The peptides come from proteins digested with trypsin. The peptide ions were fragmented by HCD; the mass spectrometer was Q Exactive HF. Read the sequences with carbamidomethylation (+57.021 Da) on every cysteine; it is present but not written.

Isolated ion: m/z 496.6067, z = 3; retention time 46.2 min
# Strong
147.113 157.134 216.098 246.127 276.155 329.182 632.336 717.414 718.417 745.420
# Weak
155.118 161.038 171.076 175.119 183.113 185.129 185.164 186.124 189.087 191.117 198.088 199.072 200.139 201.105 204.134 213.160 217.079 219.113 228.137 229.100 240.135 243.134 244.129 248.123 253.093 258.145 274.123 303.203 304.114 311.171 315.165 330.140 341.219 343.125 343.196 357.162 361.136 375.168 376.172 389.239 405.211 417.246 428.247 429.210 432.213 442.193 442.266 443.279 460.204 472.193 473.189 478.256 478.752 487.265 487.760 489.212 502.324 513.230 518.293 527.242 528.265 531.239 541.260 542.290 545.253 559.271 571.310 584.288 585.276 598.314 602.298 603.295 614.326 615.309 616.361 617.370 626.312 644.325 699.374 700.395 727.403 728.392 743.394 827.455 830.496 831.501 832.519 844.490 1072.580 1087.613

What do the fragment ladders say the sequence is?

From precursor m/z 496.6067 and charge 3+, the neutral mass comes to 1486.798 Da.

The y-ion series, read from the C-terminus, with a start of 19.018 (water plus a proton):
y1 147.113: +128.095 = K
y2 204.134: +57.021 = G
y3 303.203: +99.069 = V
y4 417.246: +114.043 = N
y5 518.293: +101.047 = T
y6 632.336: +114.043 = N
y7 745.420: +113.084 = L/I
y8 844.490: +99.070 = V
y? 1087.613: +243.123 = a mass that would fit D + K, or R + S
Last y -> MH+ (whole peptide): 400.19 = an unread stretch

b series, N-terminal end first, starting from the mass of a proton (1.007):
b2 185.129: +184.122 = a mass that would fit A + L/I
b? 545.253: +360.124 = an unread stretch
b? 644.325: +99.072 = V
b? 743.394: +99.069 = V

Across the two ladders, b 185.129 to the complement of y 1087.613: 216.07 = a mass that would fit D + T, or E + S
Across the two ladders, b 545.253 to the complement of y 1087.613: 144.05 = a mass that would fit G + S

Putting the steps together: [184.122 Da][216.07 Da][144.05 Da]VVLNTNVGK. This is not a full sequence. Mass does not tell L from I, so L stands for either.

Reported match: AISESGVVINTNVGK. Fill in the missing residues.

The gap of 184.122 is AI, calculated 184.121.
The gap of 216.07 is SE, calculated 216.075.
The gap of 144.05 is SG, calculated 144.053.
Total: 1486.799 Da calculated, 1486.798 Da from the precursor.

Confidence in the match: confident
Annotation: 147.11 = y1, 157.13 = a2, 185.13 = b2, 186.12 = y2-18, 204.13 = y2, 244.13 = internal SGV, 303.20 = y3, 304.11 = internal SES, 311.17 = internal INT-18, 315.17 = internal TNV, 329.18 = internal INT, 330.14 = internal NTN, 343.20 = internal SGVV, 361.14 = internal SESG, 417.25 = y4, 428.25 = internal VINT, 429.21 = internal NTNV, 518.29 = y5, 527.24 = b6-18, 545.25 = b6, 614.33 = y6-18, 615.31 = y6-17, 626.31 = b7-18, 632.34 = y6, 644.33 = b7, 728.39 = y7-17, 743.39 = b8, 745.42 = y7, 827.46 = y8-17, 844.49 = y8, 1087.61 = y11
Probably co-isolated: CLTNLIEK/2 at m/z 495.77, with 274.12 = b2, 276.16 = y2, 375.17 = b3, 389.24 = y3, 489.21 = b4, 502.32 = y4, 602.30 = b5, 717.41 = y6, 830.50 = y7